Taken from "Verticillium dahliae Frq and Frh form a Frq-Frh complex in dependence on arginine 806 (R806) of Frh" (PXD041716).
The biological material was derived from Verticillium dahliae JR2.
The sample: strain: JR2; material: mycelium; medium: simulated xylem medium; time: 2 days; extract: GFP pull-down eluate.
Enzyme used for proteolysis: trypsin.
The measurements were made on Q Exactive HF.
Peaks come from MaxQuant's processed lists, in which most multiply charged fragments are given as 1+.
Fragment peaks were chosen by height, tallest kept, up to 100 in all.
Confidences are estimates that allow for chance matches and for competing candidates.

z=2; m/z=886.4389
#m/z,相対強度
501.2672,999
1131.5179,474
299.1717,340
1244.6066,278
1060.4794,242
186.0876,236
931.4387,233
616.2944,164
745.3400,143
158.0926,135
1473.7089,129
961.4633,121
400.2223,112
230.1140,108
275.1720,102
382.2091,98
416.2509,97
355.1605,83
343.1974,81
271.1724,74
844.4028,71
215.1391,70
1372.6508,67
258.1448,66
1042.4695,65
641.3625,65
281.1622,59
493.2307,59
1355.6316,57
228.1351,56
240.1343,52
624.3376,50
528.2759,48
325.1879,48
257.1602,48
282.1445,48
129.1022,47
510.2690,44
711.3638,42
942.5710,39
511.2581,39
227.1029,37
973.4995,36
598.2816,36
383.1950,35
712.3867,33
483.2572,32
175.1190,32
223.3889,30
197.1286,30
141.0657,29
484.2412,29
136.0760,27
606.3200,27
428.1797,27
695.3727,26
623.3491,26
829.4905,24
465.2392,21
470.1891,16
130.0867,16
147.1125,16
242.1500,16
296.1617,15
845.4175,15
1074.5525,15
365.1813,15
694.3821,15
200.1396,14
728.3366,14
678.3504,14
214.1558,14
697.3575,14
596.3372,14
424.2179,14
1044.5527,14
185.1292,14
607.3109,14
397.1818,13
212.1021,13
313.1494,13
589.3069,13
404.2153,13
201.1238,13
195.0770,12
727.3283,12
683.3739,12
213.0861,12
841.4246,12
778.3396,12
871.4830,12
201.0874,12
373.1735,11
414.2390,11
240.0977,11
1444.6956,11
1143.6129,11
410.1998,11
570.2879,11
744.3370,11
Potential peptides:
#1 NALTQLAESVEDPEQK (0.99)
Elemental formula: C74H122N20O30; Theoretical neutral mass: 1770.8636 Da; Precursor mass error: -0.2 ppm; Intensity explained: 81%; Backbone bonds with an ion: 14 of 15; Precursor neutral mass: 1770.863 Da; Order not shown by the fragments: N1-A2
Assigned peaks:
129.1022 → y(1)-H2O
130.0867 → y(1)-NH3
147.1125 → y(1)
158.0926 → a(2)
185.1292 → int. AL
186.0876 → b(2)
197.1286 → int. LT-H2O
201.0874 → int. AE
212.1021 → int. TQ-H2O
213.0861 → int. DP
214.1558 → int. QL-CO
215.1391 → int. LT
227.1029 → int. PE
230.1140 → int. TQ
242.1500 → int. QL
257.1602 → y(2)-H2O
258.1448 → y(2)-NH3
275.1720 → y(2)
281.1622 → b(3)-H2O
282.1445 → b(3)-NH3
299.1717 → b(3)
325.1879 → int. LTQ-H2O
343.1974 → int. LTQ
355.1605 → int. PEQ
382.2091 → b(4)-H2O
383.1950 → b(4)-NH3
400.2223 → b(4)
404.2153 → y(3)
470.1891 → int. DPEQ
483.2572 → y(4)-H2O
484.2412 → y(4)-NH3
501.2672 → y(4)
510.2690 → b(5)-H2O
528.2759 → b(5)
598.2816 → y(5)-H2O
616.2944 → y(5)
623.3491 → b(6)-H2O
624.3376 → b(6)-NH3
641.3625 → b(6)
694.3821 → b(7)-H2O
695.3727 → b(7)-NH3
727.3283 → y(6)-H2O
745.3400 → y(6)
844.4028 → y(7)
931.4387 → y(8)
1042.4695 → y(9)-H2O
1060.4794 → y(9)
1131.5179 → y(10)
1244.6066 → y(11)
1355.6316 → y(12)-NH3
1372.6508 → y(12)
1473.7089 → y(13)